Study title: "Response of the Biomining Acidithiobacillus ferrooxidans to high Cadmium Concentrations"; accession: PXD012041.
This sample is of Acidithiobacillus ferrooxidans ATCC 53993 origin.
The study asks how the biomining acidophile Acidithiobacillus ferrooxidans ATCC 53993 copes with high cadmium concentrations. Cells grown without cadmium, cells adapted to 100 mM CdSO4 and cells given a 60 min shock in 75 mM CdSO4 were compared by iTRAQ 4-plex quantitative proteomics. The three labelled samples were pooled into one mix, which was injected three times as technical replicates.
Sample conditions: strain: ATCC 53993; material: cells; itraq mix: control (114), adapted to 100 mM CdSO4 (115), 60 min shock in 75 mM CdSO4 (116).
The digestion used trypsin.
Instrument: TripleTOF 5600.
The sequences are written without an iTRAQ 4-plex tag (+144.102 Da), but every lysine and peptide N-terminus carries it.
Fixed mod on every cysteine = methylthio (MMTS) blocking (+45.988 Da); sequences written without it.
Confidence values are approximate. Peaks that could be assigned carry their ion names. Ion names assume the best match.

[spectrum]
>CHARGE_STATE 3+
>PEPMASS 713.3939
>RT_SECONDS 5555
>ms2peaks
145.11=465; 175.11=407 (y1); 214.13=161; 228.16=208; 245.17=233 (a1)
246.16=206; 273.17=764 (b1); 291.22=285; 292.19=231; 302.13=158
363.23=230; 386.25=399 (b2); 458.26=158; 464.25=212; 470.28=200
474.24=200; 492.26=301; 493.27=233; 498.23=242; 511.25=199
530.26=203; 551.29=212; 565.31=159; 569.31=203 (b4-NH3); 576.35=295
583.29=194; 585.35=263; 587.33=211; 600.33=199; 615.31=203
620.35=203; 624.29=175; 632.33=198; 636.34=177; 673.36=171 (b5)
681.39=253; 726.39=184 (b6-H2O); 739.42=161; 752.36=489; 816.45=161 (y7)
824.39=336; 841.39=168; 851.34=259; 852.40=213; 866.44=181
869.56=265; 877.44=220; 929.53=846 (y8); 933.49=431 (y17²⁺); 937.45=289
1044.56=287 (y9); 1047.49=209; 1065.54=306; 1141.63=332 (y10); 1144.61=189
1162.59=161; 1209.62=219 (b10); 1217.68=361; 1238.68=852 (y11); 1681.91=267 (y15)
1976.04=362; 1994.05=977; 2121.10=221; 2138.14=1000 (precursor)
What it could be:
1. QIAESARPPDIQIVSVDR, 99%
Modified residues: only the fixed ones | Theoretical neutral mass: 2137.1613 Da | Mass error: -0.7 ppm | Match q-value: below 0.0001 | Taxon: Acidithiobacillus ferrooxidans | Precursor neutral mass: 2137.160 Da